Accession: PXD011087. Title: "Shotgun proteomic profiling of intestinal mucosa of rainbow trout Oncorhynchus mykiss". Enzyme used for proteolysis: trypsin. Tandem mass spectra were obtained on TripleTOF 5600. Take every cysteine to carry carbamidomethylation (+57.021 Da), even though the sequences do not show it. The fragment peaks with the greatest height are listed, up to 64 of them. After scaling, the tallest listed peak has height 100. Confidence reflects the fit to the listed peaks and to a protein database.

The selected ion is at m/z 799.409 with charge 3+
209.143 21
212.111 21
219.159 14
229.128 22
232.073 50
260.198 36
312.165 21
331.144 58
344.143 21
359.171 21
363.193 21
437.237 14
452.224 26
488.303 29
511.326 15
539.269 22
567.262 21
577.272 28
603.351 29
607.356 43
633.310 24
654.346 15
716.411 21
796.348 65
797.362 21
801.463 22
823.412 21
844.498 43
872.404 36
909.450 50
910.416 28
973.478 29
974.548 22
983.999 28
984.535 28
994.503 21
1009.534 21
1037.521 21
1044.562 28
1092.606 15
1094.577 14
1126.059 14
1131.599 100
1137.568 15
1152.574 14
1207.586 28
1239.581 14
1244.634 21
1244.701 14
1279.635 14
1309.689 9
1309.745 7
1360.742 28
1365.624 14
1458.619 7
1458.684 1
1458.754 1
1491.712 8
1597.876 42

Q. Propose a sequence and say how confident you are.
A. ACVVHGGDLKDLSAEQLDDILK (99%)

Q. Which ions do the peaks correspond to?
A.
- 260.198: y2
- 488.303: y4
- 716.411: y6
- 1044.562: y9
- 1131.599: y10
- 983.999: y18++
- 232.073: b2
- 331.144: b3
- 567.262: b5
- 796.348: b8
- 1037.521: b10
- 633.310: b12++
- 344.143: LDD internal
- 359.171: CVV internal